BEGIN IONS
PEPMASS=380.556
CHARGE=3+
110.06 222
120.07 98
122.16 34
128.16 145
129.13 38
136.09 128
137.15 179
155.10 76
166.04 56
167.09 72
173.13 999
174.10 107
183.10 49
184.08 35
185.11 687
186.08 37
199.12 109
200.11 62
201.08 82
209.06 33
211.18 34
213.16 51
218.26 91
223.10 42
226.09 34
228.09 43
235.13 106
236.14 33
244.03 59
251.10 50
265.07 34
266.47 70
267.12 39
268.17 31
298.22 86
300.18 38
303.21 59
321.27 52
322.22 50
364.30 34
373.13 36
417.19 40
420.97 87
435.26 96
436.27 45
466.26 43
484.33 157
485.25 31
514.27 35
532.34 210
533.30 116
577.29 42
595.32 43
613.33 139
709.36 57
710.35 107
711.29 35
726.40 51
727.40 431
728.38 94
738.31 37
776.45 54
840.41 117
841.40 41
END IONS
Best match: SIVLNEYK(+8.01)R(+10.01) 99%
Modifications: a heavy SILAC label on K8 and a heavy SILAC label on R9
Calculated mass: 1138.6465 Da
Protein's organism: Homo sapiens
Order not fixed by the main ion series: S1-I2
Identified fragments: {"173.13": "a2", "185.11": "y1", "727.40": "y5", "484.33": "y3", "613.33": "y4", "136.09": "imm. Y", "840.41": "y6", "710.35": "y5-NH3", "728.38": "y5 isotope", "420.97": "y6++", "298.22": "y4-H2O++", "201.08": "b2", "167.09": "y1-H2O", "303.21": "y2-H2O", "709.36": "y5-H2O", "321.27": "y2", "183.10": "b2-H2O", "466.26": "y3-H2O", "595.32": "y4-H2O", "841.40": "y6 isotope", "300.18": "b3", "711.29": "y5-NH3 isotope", "364.30": "y5++", "485.25": "y3 isotope"}

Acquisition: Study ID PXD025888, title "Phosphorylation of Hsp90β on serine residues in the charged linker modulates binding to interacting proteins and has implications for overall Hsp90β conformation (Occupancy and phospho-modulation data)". Species sampled: Homo sapiens. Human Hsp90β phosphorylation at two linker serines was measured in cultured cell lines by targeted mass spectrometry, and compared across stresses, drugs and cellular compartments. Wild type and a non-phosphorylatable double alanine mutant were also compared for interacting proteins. The experiment used Orbitrap Fusion as its mass spectrometer. Low-resolution MS/MS; allow 0.5 m/z on fragment masses.